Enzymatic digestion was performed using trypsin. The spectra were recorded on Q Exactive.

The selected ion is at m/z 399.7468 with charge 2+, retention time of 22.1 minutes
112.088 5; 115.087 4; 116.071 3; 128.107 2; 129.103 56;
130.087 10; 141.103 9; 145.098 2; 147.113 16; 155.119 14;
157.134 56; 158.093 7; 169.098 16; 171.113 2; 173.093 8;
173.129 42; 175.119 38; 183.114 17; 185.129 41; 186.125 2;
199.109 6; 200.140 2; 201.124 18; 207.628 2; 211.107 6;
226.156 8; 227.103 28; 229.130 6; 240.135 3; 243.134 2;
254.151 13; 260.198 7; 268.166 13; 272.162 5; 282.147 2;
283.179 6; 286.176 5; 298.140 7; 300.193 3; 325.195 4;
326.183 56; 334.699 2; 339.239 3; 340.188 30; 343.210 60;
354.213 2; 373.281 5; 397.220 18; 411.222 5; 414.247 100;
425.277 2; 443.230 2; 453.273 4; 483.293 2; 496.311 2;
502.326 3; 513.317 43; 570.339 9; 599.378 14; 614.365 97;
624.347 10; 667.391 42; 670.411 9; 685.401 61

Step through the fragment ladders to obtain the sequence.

The precursor appears at m/z 399.7468 with charge 2+; its neutral mass is 797.479 Da.

y ions read from the C-terminal end; the starting point is water plus a proton (19.018):
y1 175.119: +156.101 = R
y3 343.210: +168.091 = a gap that fits A + P (order open)
y4 414.247: +71.037 = A
y5 513.317: +99.070 = V
y6 614.365: +101.048 = T
y7 685.401: +71.036 = A
Spacing between the final y ion and MH+: 113.09 = L/I

b series read N-terminus first; origin at a proton (1.007):
b2 185.129: +184.122 = a gap that fits A + L/I (order open)
b3 286.176: +101.047 = T

That gives LATVA[gap 168.091]R; these steps do not settle the rest. Mass does not tell L from I, so L stands for either.

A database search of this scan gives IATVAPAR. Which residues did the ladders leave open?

168.091 Da is PA, whose residues add up to 168.090.
The whole peptide comes to 797.476 Da, against 797.479 measured.

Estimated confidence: confident, 99%
Peak labels: y1 175.119; y3 343.210; y4 414.247; y4^2 207.628; y5 513.317; y6 614.365; y7 685.401; b2 185.129; b3 286.176; y1-17 158.093; y2-17 229.130; y3-17 326.183; y4-17 397.220; y7-18 667.391; b3-18 268.166; a2 157.134; int(AP-28) 141.103; int(AT-28) 145.098; int(AP) 169.098; int(VA) 171.113; int(AT) 173.093; int(TV-28) 173.129; int(TV-18) 183.114; int(TV) 201.124; int(APA) 240.135; int(ATV-18) 254.151; int(ATV) 272.162; imm. R-17 112.088
Another precursor seems to contribute: KAPELLK (2+), giving y1 147.113; b2 200.140; y2 260.198; y3 373.281; y4 502.326; y5 599.378; y6 670.411